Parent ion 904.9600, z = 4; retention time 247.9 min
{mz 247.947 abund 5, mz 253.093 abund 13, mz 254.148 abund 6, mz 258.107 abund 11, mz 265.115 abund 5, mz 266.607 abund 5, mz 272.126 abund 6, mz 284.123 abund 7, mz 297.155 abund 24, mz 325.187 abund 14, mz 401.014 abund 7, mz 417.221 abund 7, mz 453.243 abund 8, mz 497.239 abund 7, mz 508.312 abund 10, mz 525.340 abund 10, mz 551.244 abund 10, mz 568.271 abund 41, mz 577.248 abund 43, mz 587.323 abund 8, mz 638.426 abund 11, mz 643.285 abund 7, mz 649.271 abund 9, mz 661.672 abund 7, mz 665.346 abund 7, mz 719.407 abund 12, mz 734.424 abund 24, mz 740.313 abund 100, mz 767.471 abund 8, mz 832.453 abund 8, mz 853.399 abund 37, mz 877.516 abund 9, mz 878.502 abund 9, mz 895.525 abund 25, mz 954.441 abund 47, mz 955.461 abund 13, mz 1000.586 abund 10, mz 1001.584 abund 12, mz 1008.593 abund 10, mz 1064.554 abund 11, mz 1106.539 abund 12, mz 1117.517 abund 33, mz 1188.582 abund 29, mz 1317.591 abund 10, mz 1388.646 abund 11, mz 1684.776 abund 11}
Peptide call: QILLGIQELLNEPNIQDPAQAEAYTIYC(cam)QNR as its M+1 isotope
Conf.: 85%
Runners-up: none in contention
Mods: carbamidomethylation on C28
Intensity explained: 67%
Bonds covered: 12 of 30
Protein match: SUMO-conjugating enzyme UBC9 (UBE2I, P63279)
Residues: 111-141
Organism: Homo sapiens
Precursor neutral mass: 3615.811 Da (M+1 peak)
Residues whose order the peaks leave open: Q1-G5, Q7-E8, L9-D17, P18-Q20, E22-A23, Q29-R31
Fragment ions: 258.11: internal QE; 272.13: internal AEA; 284.12: internal DPA; 297.16: internal PAQ; 325.19: internal PNI; 417.22: y3; 453.24: internal PNIQ; 497.24: internal PAQAE; 508.31: b5-NH3; 525.34: b5; 568.27: internal PNIQD; 577.25: y4; 638.43: b6; 740.31: y5; 853.40: y6; 877.52: b8-H2O; 878.50: b8-NH3; 895.53: b8; 954.44: y7; 1117.52: y8; 1317.59: y10; 1388.65: y11; 1684.78: y14

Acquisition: The analysed material came from Homo sapiens. The sample: material: colon mucosa biopsy (sigmoid); clinical group: healthy control; method: nanoLC C18, Q Exactive Plus, positive DDA, label-free. Proteolysis was carried out with trypsin. Fragmentation method: HCD.